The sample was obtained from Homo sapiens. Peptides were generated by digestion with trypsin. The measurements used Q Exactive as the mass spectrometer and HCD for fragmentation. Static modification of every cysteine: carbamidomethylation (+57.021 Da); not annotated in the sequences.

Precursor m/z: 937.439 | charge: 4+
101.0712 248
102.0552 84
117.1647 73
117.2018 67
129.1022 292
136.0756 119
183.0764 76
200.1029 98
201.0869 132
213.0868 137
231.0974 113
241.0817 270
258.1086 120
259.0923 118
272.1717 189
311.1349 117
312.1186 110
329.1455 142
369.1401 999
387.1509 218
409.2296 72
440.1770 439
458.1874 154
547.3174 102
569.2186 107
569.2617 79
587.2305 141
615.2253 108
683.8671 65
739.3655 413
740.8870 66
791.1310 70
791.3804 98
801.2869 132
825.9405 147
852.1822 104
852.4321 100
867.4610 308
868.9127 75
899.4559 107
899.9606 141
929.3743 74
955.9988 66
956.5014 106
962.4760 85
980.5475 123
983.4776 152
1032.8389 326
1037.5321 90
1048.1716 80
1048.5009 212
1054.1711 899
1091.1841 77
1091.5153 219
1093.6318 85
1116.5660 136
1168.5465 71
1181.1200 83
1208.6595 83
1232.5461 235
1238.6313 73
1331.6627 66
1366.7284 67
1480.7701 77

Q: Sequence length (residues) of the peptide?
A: Peptide length = 34 residues.

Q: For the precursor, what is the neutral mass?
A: Using (m/z − 1.00728) × 4, the mass is 3745.727 Da.

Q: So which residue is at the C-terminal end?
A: R (arginine).

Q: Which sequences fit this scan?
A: EEQAEPDGTEDADKSAYLM[Oxidation]GLNSADLLKGLCHPR
Reliability: 99%
Not ruled out: none

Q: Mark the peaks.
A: immonium Q = 101.0712 | a(1) = 102.0552 | immonium Y = 136.0756 | AE-18 internal = 183.0764 | QA internal = 200.1029 | AE internal = 201.0869 | PD internal = 213.0868 | a(2) = 231.0974 | b(2)-18 = 241.0817 | EQ internal = 258.1086 | b(2) = 259.0923 | y(2) = 272.1717 | EQA-18 internal = 311.1349 | EQA internal = 329.1455 | b(3)-18 = 369.1401 | b(3) = 387.1509 | y(3) = 409.2296 | b(4)-18 = 440.1770 | b(4) = 458.1874 | y(9)(2+) = 547.3174 | b(5)-18 = 569.2186 | y(4) = 569.2617 | b(5) = 587.2305 | PDGTED internal = 615.2253 | y(12)(2+) = 683.8671 | y(6) = 739.3655 | y(13)(2+) = 740.8870 | y(15)(2+) = 825.9405 | y(7) = 867.4610 | y(16)(2+) = 899.4559 | y(16)(2+) M+1 = 899.9606 | y(17)(2+) = 955.9988 | y(17)(2+) M+1 = 956.5014 | y(8) = 980.5475 | y(27)(3+) = 983.4776 | y(18)(2+) = 1037.5321 | y(29)(3+) = 1054.1711 | y(9) = 1093.6318 | y(20)(2+) = 1116.5660 | y(10) = 1208.6595 | y(12) = 1366.7284 | y(13) = 1480.7701